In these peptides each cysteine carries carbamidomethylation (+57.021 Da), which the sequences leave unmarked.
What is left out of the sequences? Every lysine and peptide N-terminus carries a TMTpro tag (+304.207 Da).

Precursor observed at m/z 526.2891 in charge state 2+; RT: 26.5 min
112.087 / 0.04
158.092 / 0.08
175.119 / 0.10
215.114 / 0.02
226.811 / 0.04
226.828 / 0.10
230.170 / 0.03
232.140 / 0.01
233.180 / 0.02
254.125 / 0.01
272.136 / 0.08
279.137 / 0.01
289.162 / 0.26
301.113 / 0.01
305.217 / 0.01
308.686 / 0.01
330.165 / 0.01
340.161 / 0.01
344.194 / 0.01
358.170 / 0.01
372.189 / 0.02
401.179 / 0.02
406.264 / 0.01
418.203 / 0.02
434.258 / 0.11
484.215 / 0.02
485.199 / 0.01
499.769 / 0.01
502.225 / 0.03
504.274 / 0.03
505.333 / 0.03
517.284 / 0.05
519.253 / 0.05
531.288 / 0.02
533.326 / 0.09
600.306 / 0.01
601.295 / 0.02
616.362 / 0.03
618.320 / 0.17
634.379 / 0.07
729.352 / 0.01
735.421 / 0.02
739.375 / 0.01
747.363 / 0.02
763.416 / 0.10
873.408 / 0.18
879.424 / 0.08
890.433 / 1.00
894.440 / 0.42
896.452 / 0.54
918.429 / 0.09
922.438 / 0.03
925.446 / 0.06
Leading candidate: EVTEGGR
Assignment confidence: 0.99
Molecular formula: C37[13C]7H75N11[15N]2O16
Calculated monoisotopic mass: 1050.5630 Da
Mass error: +0.6 ppm
Explained intensity: 34%
Bonds covered: 6 of 6
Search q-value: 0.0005
Precursor neutral mass: 1050.564 Da
Stretches of unproven order: none
Peak labels: y3 289.162, y6 618.320, b1 434.258, y1 175.119, b4 763.416, b2 533.326, y1-NH3 158.092, y3-NH3 272.136, b3 634.379, y5 519.253, parent-H2O++ 517.284, imm(R-NH3) 112.087, b3-H2O 616.362, y5-NH3 502.225, a2 505.333, a4 735.421, y4-NH3 401.179, y4 418.203, y6-NH3 601.295, y2-NH3 215.114, y2 232.140, a1 406.264, tag ion 305.217, internal-VTE 330.165, y6-H2O 600.306

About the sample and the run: Protease used: trypsin. Instrument for these spectra: Orbitrap Fusion Lumos.